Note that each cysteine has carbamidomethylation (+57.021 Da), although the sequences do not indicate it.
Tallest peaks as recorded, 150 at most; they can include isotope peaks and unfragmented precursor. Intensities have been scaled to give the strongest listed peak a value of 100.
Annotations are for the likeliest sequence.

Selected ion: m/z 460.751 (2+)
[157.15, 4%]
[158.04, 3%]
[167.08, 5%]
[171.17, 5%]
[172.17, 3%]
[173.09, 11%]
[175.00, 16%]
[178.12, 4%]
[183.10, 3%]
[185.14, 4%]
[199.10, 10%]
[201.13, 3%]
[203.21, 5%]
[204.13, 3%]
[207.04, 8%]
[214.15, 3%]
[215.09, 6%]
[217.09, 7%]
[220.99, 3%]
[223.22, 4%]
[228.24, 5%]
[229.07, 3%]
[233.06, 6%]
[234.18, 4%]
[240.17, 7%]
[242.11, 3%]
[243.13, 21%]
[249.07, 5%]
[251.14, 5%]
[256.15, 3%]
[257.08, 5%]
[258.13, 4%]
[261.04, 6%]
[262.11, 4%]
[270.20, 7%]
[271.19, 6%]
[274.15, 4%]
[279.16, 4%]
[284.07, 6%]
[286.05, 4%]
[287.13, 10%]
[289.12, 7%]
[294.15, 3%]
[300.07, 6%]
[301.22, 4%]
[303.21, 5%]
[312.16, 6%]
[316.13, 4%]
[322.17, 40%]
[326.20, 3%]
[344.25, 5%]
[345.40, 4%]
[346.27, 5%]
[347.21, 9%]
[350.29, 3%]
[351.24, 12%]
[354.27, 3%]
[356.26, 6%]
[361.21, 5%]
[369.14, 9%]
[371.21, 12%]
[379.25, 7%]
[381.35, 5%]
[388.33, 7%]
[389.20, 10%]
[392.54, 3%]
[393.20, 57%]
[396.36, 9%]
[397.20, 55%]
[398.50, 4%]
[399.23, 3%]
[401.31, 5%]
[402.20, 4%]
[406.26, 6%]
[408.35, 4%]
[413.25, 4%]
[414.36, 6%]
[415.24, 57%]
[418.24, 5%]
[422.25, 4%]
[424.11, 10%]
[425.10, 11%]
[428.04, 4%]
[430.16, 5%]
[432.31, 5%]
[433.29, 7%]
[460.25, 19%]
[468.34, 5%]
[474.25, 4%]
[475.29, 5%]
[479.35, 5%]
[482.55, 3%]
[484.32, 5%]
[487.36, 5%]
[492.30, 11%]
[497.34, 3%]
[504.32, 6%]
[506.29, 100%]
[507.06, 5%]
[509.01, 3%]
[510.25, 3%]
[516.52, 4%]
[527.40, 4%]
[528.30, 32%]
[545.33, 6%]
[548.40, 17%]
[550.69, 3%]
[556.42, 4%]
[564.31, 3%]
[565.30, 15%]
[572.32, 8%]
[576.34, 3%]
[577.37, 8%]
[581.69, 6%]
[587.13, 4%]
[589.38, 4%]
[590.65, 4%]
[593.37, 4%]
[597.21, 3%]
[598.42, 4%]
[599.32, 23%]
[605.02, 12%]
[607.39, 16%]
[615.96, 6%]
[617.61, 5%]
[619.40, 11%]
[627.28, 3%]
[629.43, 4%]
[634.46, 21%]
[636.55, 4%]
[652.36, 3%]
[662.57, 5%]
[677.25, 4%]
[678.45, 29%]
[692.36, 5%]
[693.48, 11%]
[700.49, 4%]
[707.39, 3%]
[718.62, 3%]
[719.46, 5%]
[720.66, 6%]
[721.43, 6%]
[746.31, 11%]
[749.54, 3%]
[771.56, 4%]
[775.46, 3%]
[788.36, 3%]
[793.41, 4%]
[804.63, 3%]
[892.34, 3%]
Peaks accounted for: 175.00 = y1+ | 215.09 = a2+ | 243.13 = b2+ | 316.13 = a3+ | 322.17 = y2+ | 393.20 = y3+ | 397.20 = b4-H2O+ | 415.24 = b4+ | 506.29 = y4+ | 528.30 = b5+ | 577.37 = y5+ | 599.32 = b6+ | 678.45 = y6+ | 746.31 = b7+
Top hit: [Acetyl]-AETAIAFR
P(correct): 99%
Modified residues: acetylation on the N-terminus
Molecular formula: C41H65N11O13
Theoretical neutral mass: 919.4763 Da
Cleavages seen: 6 of 7
Order not fixed by the main ion series: A1-E2

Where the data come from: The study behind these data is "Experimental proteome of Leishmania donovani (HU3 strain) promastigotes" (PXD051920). Species of origin: Leishmania donovani. Sample conditions: strain: HU3; material: promastigote cells; time: mid-logarithmic growth phase; medium: RPMI with 10% fetal bovine serum and hemin. Proteolytic enzyme: trypsin. Tandem mass spectra were obtained on LTQ Orbitrap Velos. Expect fragment mass errors of up to 0.5 m/z.